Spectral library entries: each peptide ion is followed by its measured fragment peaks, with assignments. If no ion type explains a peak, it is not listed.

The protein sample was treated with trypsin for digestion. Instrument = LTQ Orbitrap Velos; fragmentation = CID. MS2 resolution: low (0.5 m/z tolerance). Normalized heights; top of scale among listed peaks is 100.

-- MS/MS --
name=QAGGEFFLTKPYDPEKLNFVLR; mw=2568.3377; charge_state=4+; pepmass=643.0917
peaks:
558.6|100 = y9(2+)
574.2|9 = y14(3+)
611.9|21 = y15(3+)
648.4|3 = y5
661.0|23 = y16(3+)
710.1|54 = y17(3+)
719.1|81 = b13-18(2+)
746.2|41 = y12(2+)
791.2|41 = y20(3+)
889.7|2 = y7
ID confidence: secure